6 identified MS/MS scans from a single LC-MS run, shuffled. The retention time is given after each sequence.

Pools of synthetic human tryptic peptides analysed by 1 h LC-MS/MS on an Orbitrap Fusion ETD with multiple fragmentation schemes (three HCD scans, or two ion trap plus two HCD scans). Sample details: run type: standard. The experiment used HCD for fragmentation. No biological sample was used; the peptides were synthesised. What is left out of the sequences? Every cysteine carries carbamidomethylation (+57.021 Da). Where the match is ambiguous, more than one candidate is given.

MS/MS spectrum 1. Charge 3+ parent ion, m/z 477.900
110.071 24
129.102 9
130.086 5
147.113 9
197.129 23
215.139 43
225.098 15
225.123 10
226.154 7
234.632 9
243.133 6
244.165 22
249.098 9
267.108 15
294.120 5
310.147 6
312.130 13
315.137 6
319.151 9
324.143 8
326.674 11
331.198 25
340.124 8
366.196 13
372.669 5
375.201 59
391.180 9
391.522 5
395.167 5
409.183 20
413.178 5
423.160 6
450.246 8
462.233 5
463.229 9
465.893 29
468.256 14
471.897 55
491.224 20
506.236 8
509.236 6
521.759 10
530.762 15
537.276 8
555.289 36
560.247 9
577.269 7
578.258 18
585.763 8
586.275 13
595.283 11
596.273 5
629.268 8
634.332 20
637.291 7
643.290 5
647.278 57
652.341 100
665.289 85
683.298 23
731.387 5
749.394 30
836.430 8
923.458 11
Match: EIEHSSPPSHSPK, probability 0.99
Fragment matches: 147.113 y(1) | 244.165 y(2) | 331.198 y(3) | 468.256 y(4) | 234.632 y(4)²⁺ | 555.289 y(5) | 652.341 y(6) | 326.674 y(6)²⁺ | 749.394 y(7) | 375.201 y(7)²⁺ | 836.430 y(8) | 923.458 y(9) | 462.233 y(9)²⁺ | 530.762 y(10)²⁺ | 595.283 y(11)²⁺ | 243.133 b(2) | 509.236 b(4) | 596.273 b(5) | 683.298 b(6) | 643.290 b(12)²⁺ | 129.102 y(1)-H2O | 130.086 y(1)-NH3 | 226.154 y(2)-H2O | 450.246 y(4)-H2O | 537.276 y(5)-H2O | 634.332 y(6)-H2O | 731.387 y(7)-H2O | 366.196 y(7)-H2O²⁺ | 521.759 y(10)-H2O²⁺ | 586.275 y(11)-H2O²⁺ | 225.123 b(2)-H2O | 491.224 b(4)-H2O | 578.258 b(5)-H2O | 665.289 b(6)-H2O | 585.763 b(11)-H2O²⁺ | 215.139 a(2) | 471.897 precursor-H2O³⁺ | 225.098 internal-HS | 249.098 internal-EH-H2O | 267.108 internal-EH | 294.120 internal-HSS-H2O | 312.130 internal-HSS | 409.183 internal-HSSP | 506.236 internal-PPSHS | 110.071 imm(H)
Elution time: 10.8 minutes

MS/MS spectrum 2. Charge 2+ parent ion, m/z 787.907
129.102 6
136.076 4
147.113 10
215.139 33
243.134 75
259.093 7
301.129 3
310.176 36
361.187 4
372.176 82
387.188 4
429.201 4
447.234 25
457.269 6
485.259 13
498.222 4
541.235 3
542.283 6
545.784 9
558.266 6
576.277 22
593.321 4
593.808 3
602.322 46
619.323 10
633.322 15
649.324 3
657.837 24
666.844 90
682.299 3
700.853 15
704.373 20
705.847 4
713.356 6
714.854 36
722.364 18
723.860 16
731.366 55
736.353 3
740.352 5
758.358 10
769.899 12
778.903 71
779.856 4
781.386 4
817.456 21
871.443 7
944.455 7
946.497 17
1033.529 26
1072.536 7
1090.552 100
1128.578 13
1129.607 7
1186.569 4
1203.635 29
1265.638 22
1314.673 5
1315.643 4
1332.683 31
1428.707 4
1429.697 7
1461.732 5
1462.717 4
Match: IEELGSELKEHYK, probability 0.99
Fragment matches: 147.113 y(1) | 310.176 y(2) | 447.234 y(3) | 576.277 y(4) | 704.373 y(5) | 817.456 y(6) | 946.497 y(7) | 1033.529 y(8) | 1090.552 y(9) | 545.784 y(9)²⁺ | 1203.635 y(10) | 602.322 y(10)²⁺ | 1332.683 y(11) | 666.844 y(11)²⁺ | 1461.732 y(12) | 731.366 y(12)²⁺ | 243.134 b(2) | 372.176 b(3) | 485.259 b(4) | 542.283 b(5) | 758.358 b(7) | 871.443 b(8) | 1128.578 b(10) | 1265.638 b(11) | 633.322 b(11)²⁺ | 1428.707 b(12) | 714.854 b(12)²⁺ | 129.102 y(1)-H2O | 558.266 y(4)-H2O | 1072.536 y(9)-H2O | 593.321 y(10)-H2O²⁺ | 593.808 y(10)-NH3²⁺ | 1314.673 y(11)-H2O | 1315.643 y(11)-NH3 | 657.837 y(11)-H2O²⁺ | 722.364 y(12)-H2O²⁺ | 740.352 b(7)-H2O | 705.847 b(12)-H2O²⁺ | 215.139 a(2) | 457.269 a(4) | 778.903 precursor-H2O²⁺ | 259.093 internal-EE | 301.129 internal-HY | 387.188 internal-ELGS | 429.201 internal-EELG | 136.076 imm(Y)
Elution time: 26.5 minutes

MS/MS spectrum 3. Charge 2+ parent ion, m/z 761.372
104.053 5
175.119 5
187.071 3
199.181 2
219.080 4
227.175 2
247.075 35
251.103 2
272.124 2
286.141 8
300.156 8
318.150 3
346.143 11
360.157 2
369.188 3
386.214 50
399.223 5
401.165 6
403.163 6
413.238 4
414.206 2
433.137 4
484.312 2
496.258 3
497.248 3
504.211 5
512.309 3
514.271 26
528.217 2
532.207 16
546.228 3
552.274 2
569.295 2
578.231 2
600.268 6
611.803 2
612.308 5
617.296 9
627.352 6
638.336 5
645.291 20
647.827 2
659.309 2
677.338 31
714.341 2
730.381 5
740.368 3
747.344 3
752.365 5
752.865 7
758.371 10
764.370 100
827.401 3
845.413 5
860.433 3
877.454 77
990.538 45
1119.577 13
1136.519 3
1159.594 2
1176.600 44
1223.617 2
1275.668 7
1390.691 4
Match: MDVGELLSYQPNR, probability 0.99
Fragment matches: 175.119 y(1) | 386.214 y(3) | 514.271 y(4) | 677.338 y(5) | 764.370 y(6) | 877.454 y(7) | 990.538 y(8) | 1119.577 y(9) | 1176.600 y(10) | 1275.668 y(11) | 638.336 y(11)²⁺ | 1390.691 y(12) | 247.075 b(2) | 346.143 b(3) | 403.163 b(4) | 532.207 b(5) | 645.291 b(6) | 758.371 b(7) | 845.413 b(8) | 1136.519 b(10) | 369.188 y(3)-NH3 | 497.248 y(4)-NH3 | 747.344 y(6)-NH3 | 860.433 y(7)-NH3 | 740.368 b(7)-H2O | 827.401 b(8)-H2O | 219.080 a(2) | 318.150 a(3) | 504.211 a(5) | 617.296 a(6) | 730.381 a(7) | 752.365 precursor-H2O²⁺ | 752.865 precursor-NH3²⁺ | 187.071 internal-GE | 199.181 internal-LL-CO | 227.175 internal-LL | 251.103 internal-SY | 272.124 internal-DVG | 286.141 internal-VGE | 300.156 internal-GEL | 399.223 internal-VGEL | 401.165 internal-DVGE | 413.238 internal-GELL | 104.053 imm(M)
Elution time: 44.1 minutes

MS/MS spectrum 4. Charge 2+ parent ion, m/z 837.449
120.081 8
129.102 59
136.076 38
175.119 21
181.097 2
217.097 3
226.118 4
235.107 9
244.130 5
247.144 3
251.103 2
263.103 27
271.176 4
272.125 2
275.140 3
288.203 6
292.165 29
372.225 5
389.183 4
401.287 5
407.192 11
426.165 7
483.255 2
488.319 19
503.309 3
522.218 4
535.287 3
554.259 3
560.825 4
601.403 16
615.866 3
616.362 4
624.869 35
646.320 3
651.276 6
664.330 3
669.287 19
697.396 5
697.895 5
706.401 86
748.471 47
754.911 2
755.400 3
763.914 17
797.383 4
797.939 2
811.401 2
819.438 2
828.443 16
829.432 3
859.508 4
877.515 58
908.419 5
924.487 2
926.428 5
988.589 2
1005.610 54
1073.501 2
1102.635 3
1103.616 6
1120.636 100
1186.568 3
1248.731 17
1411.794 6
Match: FDYKDKEFLSLLR, probability 0.99
Fragment matches: 175.119 y(1) | 288.203 y(2) | 401.287 y(3) | 488.319 y(4) | 601.403 y(5) | 748.471 y(6) | 877.515 y(7) | 1005.610 y(8) | 503.309 y(8)²⁺ | 1120.636 y(9) | 560.825 y(9)²⁺ | 1248.731 y(10) | 624.869 y(10)²⁺ | 1411.794 y(11) | 706.401 y(11)²⁺ | 763.914 y(12)²⁺ | 263.103 b(2) | 426.165 b(3) | 554.259 b(4) | 669.287 b(5) | 797.383 b(6) | 926.428 b(7) | 1073.501 b(8) | 1186.568 b(9) | 271.176 y(2)-NH3 | 859.508 y(7)-H2O | 988.589 y(8)-NH3 | 1102.635 y(9)-H2O | 1103.616 y(9)-NH3 | 615.866 y(10)-H2O²⁺ | 616.362 y(10)-NH3²⁺ | 697.396 y(11)-H2O²⁺ | 754.911 y(12)-H2O²⁺ | 755.400 y(12)-NH3²⁺ | 651.276 b(5)-H2O | 908.419 b(7)-H2O | 235.107 a(2) | 828.443 precursor-H2O²⁺ | 244.130 internal-KD | 292.165 internal-YK | 372.225 internal-KDK | 407.192 internal-DYK | 522.218 internal-DYKD | 535.287 internal-YKDK | 120.081 imm(F) | 136.076 imm(Y) | 697.895 y(11)-H2O²⁺+i
Elution time: 42.9 minutes

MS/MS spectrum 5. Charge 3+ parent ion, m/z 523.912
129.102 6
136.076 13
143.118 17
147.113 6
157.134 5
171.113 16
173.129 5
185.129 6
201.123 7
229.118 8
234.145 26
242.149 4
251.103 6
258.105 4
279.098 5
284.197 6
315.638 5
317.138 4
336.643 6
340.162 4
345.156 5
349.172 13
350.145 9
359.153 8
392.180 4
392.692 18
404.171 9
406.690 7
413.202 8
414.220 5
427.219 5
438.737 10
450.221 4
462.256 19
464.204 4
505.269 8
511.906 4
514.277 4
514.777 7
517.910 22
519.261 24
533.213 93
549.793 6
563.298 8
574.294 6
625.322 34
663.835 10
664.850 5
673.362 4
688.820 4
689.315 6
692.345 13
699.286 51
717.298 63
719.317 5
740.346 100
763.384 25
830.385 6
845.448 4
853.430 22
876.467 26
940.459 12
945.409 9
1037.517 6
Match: RCSEPSIDYLDSK, probability 0.99
Fragment matches: 147.113 y(1) | 234.145 y(2) | 349.172 y(3) | 462.256 y(4) | 625.322 y(5) | 740.346 y(6) | 853.430 y(7) | 427.219 y(7)²⁺ | 940.459 y(8) | 1037.517 y(9) | 519.261 y(9)²⁺ | 317.138 b(2) | 404.171 b(3) | 533.213 b(4) | 315.638 b(5)²⁺ | 717.298 b(6) | 359.153 b(6)²⁺ | 830.385 b(7) | 945.409 b(8) | 129.102 y(1)-H2O | 258.105 b(4)-H2O²⁺ | 699.286 b(6)-H2O | 350.145 b(6)-H2O²⁺ | 406.690 b(7)-H2O²⁺ | 464.204 b(8)-H2O²⁺ | 517.910 precursor-H2O³⁺ | 173.129 internal-SI-CO | 201.123 internal-SI | 229.118 internal-ID | 251.103 internal-DY-CO | 279.098 internal-DY | 392.180 internal-IDY | 413.202 internal-PSID | 505.269 internal-IDYL | 136.076 imm(Y)
Elution time: 29.1 minutes

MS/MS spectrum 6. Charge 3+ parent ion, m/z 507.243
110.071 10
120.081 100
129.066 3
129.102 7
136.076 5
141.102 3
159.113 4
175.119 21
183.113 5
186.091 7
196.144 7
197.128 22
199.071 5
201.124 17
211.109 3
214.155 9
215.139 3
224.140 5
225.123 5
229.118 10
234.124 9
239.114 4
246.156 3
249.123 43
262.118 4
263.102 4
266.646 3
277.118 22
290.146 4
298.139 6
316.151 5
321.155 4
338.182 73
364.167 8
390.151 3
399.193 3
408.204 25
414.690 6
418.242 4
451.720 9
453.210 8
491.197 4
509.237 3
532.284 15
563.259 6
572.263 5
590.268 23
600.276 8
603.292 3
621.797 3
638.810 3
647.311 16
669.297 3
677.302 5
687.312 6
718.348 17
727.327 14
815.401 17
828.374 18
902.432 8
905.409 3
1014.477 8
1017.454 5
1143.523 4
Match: QLNFDSPADNKDR, probability 0.99
Fragment matches: 175.119 y(1) | 290.146 y(2) | 418.242 y(3) | 532.284 y(4) | 266.646 y(4)²⁺ | 647.311 y(5) | 718.348 y(6) | 815.401 y(7) | 408.204 y(7)²⁺ | 902.432 y(8) | 451.720 y(8)²⁺ | 1017.454 y(9) | 509.237 y(9)²⁺ | 224.140 b(2)-H2O | 225.123 b(2)-NH3 | 338.182 b(3)-H2O | 600.276 b(5)-H2O | 687.312 b(6)-H2O | 214.155 a(2) | 234.124 internal-NF-CO | 262.118 internal-NF | 263.102 internal-FD | 120.081 imm(F)
Elution time: 24.8 minutes